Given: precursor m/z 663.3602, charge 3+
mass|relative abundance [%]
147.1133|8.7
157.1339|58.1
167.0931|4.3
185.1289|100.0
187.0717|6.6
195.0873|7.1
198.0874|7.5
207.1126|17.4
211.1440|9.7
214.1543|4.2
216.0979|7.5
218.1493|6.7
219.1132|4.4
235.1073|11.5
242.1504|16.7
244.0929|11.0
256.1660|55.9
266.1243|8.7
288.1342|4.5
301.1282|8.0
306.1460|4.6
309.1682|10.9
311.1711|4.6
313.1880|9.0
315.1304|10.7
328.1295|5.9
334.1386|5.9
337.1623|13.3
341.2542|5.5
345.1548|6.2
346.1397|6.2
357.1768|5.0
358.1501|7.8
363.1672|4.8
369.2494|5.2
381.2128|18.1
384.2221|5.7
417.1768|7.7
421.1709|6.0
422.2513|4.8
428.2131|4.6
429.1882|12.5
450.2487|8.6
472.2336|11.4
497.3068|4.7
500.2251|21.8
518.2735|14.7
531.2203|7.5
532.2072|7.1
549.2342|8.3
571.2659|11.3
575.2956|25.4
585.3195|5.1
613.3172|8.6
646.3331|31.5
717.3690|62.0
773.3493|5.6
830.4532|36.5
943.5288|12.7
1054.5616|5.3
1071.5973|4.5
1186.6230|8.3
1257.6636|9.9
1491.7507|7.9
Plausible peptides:
- IAALQSFADQLIAAGHYAK: 99%
PTMs: none
Formula: C91H142N24O26
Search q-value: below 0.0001
Protein's organism: Felis catus
Measured neutral mass: 1987.059 Da
Order not shown by the fragments: I1-A2, S6-F7
Interpreted peaks: 147.1133 [y1+]; 218.1493 [y2+]; 381.2128 [y3+]; 518.2735 [y4+]; 575.2956 [y5+]; 646.3331 [y6+]; 717.3690 [y7+]; 830.4532 [y8+]; 943.5288 [y9+]; 1071.5973 [y10+]; 1186.6230 [y11+]; 1257.6636 [y12+]; 1491.7507 [y14+]; 185.1289 [b2+]; 256.1660 [b3+]; 369.2494 [b4+]; 497.3068 [b5+]; 1054.5616 [y10-NH3+]; 157.1339 [a2+]; 341.2542 [a4+]; 167.0931 [internal GH-CO]; 187.0717 [internal AD]; 195.0873 [internal GH]; 198.0874 [internal QS-H2O]; 207.1126 [internal SF-CO]; 214.1543 [internal LQ-CO]; 216.0979 [internal QS]; 219.1132 [internal FA]; 235.1073 [internal SF]; 242.1504 [internal LQ]; 244.0929 [internal DQ]; 266.1243 [internal AGH]; 288.1342 [internal SFA-H2O]; 301.1282 [internal HY]; 306.1460 [internal SFA]; 313.1880 [internal ALQ]; 315.1304 [internal ADQ]; 334.1386 [internal FAD]; 337.1623 [internal AAGH]; 345.1548 [internal QSF-H2O]; 357.1768 [internal DQL]; 358.1501 [internal GHY]; 363.1672 [internal QSF]; 384.2221 [internal AALQ]; 421.1709 [internal SFAD]; 428.2131 [internal ADQL]; 429.1882 [internal AGHY]

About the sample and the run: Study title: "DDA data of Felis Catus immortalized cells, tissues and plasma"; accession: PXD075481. Sample source (organism): Felis catus. Sample details: material: brain tissue; health: healthy. Enzyme: trypsin. Setup: Q Exactive HF, HCD.